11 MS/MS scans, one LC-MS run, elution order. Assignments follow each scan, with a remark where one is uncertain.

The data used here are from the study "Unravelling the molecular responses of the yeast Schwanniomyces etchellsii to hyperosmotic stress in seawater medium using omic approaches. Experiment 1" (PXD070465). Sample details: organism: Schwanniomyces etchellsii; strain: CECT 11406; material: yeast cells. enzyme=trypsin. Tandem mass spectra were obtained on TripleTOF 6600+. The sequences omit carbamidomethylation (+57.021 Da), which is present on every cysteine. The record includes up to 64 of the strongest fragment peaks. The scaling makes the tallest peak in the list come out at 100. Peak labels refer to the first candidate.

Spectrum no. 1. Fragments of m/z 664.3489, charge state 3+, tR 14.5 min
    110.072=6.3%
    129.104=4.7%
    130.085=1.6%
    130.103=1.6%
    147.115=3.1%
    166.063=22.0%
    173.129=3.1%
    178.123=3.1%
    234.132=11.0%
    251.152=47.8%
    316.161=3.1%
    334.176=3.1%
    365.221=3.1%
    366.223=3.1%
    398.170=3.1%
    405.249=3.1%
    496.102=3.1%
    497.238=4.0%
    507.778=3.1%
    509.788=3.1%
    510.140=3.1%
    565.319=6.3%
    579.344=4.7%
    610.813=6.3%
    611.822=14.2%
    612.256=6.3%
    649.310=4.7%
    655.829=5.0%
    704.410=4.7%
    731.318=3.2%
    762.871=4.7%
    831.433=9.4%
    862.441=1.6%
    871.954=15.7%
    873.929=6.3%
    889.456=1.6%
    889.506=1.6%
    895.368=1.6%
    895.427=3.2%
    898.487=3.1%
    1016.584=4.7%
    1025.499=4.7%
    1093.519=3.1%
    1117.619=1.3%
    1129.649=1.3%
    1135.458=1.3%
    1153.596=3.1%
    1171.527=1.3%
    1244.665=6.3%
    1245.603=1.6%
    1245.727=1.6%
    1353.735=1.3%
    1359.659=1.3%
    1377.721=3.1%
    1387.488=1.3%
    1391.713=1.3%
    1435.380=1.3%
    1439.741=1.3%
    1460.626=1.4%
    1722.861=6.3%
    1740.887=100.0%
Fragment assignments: 147.115 y1, 365.221 y3, 579.344 y5, 831.433 y7, 1129.649 y10, 565.319 y10++, 1244.665 y11, 1740.887 y16, 251.152 b2, 129.104 y1-H2O, 130.085 y1-NH3, 1439.741 y13-H2O, 1722.861 y16-H2O, 862.441 y16-NH3++, 398.170 int(PGEN), 497.238 int(PGENV), 110.072 immonium H
Candidate: IHPGENVDIGKDHTIFAK, good, 90%

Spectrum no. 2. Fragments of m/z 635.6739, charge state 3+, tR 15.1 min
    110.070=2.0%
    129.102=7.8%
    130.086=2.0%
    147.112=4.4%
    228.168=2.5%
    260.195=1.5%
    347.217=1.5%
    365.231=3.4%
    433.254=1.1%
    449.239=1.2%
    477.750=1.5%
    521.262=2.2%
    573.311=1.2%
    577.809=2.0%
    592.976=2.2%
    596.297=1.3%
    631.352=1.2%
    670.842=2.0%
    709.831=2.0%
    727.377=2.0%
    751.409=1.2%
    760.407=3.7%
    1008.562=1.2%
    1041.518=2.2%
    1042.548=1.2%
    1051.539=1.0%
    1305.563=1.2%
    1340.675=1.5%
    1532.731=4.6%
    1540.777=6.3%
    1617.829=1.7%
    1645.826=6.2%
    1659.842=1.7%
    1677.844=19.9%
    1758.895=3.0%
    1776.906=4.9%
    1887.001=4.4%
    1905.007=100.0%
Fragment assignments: 147.112 y1, 260.195 y2, 760.407 y6, 449.239 y7++, 477.750 y8++, 1041.518 y9, 521.262 y9++, 577.809 y10++, 1340.675 y12, 670.842 y12++, 727.377 y13++, 1540.777 y14, 1677.844 y15, 1776.906 y16, 592.976 y16+++, 228.168 b2, 365.231 b3, 751.409 b7, 1008.562 b10, 573.311 b11++, 1532.731 b14, 1645.826 b15, 1758.895 b16, 129.102 y1-H2O, 130.086 y1-NH3, 1659.842 y15-H2O, 347.217 b3-H2O, 1617.829 a15, 1905.007 parent, 110.070 immonium H
Candidate: KVHSLGELSGHEEELIK, firm, 99%

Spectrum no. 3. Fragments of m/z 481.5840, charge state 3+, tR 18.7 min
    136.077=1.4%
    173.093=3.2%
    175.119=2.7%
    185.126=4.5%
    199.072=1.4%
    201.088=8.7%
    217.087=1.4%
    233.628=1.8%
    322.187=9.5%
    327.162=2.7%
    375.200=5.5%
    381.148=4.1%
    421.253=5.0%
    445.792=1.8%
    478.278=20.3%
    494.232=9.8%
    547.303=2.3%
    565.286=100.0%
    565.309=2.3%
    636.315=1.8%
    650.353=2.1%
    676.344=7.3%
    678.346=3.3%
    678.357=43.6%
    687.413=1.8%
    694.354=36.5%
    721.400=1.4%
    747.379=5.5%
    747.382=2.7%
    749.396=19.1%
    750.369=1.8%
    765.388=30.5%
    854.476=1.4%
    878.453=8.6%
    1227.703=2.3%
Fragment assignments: 175.119 y1, 322.187 y2, 421.253 y3, 478.278 y4, 565.309 y5, 694.354 y6, 765.388 y7, 381.148 b3, 494.232 b4, 678.357 b6, 749.396 b7, 375.200 b7++, 547.303 y5-H2O, 676.344 y6-H2O, 747.379 y7-H2O, 721.400 a7, 173.093 int(AE-CO), 201.088 int(AE)
Candidate: HQDIAIAESGVFR, firm, 99%

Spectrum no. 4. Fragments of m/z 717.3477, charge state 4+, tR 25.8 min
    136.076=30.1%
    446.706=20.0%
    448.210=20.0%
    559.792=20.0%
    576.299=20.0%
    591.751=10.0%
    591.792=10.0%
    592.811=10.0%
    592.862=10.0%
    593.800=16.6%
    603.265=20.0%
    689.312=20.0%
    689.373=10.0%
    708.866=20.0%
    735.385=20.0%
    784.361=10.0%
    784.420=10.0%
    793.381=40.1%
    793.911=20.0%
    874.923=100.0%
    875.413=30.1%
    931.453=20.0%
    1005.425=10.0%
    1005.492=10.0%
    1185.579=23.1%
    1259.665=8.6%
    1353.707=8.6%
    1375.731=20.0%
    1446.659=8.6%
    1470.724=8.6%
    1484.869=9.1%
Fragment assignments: 1185.579 y10, 793.381 y14++, 874.923 y15++, 446.706 b8++, 1005.492 b9, 559.792 b10++, 689.312 b6-H2O, 136.076 immonium Y
Candidate: HYFTGTNALIYVVDSSDHGRLEESR, tentative, 60%; something unlisted, tentative, 40%

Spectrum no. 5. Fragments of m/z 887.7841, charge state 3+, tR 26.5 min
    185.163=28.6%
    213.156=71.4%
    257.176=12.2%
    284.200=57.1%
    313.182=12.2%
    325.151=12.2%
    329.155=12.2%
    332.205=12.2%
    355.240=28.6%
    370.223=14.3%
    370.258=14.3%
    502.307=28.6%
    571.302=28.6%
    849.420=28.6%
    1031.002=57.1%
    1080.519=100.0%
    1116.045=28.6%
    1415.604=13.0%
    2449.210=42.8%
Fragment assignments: 1031.002 y18++, 1080.519 y19++, 1116.045 y20++, 2449.210 y22, 213.156 b2, 284.200 b3, 502.307 b5, 185.163 a2
Candidate: VLAFAVNDITGENVDLSERENVEK, tentative, 60%; something unlisted, tentative, 40%

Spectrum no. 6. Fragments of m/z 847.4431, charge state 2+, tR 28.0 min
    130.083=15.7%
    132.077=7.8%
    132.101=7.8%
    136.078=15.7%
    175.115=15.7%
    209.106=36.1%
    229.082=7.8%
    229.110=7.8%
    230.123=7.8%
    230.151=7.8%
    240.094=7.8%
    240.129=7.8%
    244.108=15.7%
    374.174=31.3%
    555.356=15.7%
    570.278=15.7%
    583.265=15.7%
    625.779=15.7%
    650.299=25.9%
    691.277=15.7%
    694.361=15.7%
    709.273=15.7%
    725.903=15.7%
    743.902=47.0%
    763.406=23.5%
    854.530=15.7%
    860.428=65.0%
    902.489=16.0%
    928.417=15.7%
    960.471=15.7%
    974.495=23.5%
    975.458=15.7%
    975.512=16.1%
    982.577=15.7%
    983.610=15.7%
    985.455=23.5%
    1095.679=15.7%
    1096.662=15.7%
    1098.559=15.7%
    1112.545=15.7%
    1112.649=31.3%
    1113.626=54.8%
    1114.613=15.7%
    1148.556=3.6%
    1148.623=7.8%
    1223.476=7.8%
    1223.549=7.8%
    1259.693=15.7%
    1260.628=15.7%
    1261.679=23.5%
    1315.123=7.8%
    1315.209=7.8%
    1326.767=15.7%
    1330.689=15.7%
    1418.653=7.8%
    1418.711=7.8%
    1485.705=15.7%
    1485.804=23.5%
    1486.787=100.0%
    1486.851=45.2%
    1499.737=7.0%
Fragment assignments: 902.489 y8, 1259.693 y11, 1485.804 y13, 209.106 b2, 694.361 b12-H2O++
Candidate: AHPEFPIVVQWTGGR, tentative, 60%; something unlisted, tentative, 40%

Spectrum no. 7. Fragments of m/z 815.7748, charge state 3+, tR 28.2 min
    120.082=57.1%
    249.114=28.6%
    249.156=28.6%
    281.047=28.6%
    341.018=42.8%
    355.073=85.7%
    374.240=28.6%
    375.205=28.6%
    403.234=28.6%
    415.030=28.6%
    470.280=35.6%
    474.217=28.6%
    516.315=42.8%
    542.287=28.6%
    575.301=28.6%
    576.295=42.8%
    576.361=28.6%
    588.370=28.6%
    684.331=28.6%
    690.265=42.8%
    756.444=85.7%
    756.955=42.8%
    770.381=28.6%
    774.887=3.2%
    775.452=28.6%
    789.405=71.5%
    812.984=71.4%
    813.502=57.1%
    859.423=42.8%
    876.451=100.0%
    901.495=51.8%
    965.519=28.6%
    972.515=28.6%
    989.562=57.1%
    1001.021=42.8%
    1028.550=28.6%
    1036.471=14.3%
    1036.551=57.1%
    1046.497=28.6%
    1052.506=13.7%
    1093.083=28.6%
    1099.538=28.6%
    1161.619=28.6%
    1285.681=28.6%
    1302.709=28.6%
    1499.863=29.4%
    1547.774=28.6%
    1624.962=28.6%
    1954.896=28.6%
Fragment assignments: 876.451 y8, 1161.619 y11, 965.519 y18++, 1001.021 y19++, 1036.551 y20++, 1093.083 y21++, 374.240 b3, 516.315 b5, 1028.550 b20++, 859.423 y8-NH3, 972.515 y9-NH3, 403.234 int(FLAA), 120.082 immonium F
Candidate: IFLAAITGRDPETALSNSVVSQR, good, 90%

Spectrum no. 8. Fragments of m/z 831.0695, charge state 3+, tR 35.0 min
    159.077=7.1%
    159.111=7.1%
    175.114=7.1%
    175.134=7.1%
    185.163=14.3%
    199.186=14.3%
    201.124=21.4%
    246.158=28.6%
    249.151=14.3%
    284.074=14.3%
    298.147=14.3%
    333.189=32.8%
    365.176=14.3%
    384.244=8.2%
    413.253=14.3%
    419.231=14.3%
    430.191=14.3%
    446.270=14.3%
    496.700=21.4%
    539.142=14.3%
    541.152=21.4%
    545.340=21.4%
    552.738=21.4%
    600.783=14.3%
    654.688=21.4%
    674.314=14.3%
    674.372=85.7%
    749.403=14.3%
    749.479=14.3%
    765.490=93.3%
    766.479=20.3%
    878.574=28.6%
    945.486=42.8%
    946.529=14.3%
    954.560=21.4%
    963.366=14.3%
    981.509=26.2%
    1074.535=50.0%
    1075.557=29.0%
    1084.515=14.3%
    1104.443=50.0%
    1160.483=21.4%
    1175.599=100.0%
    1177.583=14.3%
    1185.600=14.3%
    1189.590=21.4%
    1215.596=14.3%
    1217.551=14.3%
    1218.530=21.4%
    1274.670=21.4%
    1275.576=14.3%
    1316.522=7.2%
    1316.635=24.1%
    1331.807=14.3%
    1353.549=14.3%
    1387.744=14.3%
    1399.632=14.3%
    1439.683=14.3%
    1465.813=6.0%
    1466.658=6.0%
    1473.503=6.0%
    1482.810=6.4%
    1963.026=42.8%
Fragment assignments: 246.158 y2, 333.189 y3, 446.270 y4, 545.340 y5, 674.372 y6, 945.486 y9, 1074.535 y10, 1175.599 y11, 1274.670 y12, 1387.744 y13, 1104.443 b9, 552.738 b9++, 1217.551 b10, 1316.635 b11, 1482.810 y14-H2O, 1399.632 b12-H2O
Candidate: CSAQFEHMLLVTEDGVEVLSAR, good, 90%

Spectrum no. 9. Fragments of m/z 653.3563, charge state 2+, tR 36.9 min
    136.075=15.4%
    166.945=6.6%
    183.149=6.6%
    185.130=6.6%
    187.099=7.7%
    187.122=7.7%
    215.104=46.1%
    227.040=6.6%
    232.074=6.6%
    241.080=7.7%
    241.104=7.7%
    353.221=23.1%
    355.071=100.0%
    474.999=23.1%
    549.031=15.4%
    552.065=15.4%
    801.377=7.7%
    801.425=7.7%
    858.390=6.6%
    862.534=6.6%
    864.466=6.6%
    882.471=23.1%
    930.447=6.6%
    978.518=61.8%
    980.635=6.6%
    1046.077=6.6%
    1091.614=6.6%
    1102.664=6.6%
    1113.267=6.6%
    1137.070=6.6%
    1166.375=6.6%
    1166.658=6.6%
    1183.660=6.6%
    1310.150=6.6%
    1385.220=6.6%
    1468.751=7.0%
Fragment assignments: 864.466 y8, 978.518 y9, 1091.614 y10, 215.104 b2
Candidate: DVINGLAEFLSK, good, 90%

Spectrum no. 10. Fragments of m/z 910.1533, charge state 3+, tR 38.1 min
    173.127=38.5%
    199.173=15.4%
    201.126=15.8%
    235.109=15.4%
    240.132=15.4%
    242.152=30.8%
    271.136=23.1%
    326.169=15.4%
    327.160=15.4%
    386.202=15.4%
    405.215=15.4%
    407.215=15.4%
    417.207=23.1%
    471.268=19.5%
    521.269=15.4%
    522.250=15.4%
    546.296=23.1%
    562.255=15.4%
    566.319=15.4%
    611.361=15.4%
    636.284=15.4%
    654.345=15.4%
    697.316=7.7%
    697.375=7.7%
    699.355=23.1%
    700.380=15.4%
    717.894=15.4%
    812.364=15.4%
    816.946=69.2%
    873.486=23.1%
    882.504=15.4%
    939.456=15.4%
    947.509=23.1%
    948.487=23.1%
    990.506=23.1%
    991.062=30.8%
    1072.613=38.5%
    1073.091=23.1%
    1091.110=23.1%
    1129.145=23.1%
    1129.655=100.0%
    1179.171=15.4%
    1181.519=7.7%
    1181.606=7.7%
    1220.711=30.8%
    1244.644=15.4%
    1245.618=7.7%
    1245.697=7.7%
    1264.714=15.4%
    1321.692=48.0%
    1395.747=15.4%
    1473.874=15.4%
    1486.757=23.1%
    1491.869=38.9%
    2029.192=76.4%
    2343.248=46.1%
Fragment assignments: 948.487 y8, 1321.692 y11, 717.894 y12++, 816.946 y14++, 873.486 y15++, 2343.248 y20, 386.202 b4, 240.132 b3-H2O
Candidate: GSLQYSLSFIPTLPLYTLSQKEDK, good, 90%

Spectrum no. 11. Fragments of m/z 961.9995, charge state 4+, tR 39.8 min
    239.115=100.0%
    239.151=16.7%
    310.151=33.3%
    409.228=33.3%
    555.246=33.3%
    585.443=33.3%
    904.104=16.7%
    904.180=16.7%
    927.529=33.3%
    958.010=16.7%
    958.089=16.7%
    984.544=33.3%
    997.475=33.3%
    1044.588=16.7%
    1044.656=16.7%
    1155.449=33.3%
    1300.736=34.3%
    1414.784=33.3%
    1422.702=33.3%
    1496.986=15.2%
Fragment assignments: 1044.588 y9, 1300.736 y12, 984.544 y18++, 239.115 b2, 310.151 b3
Candidate: THAVAEKPQASAGSINWEDPNLDIGKALESLVQKLD, tentative, 60%; something unlisted, tentative, 40%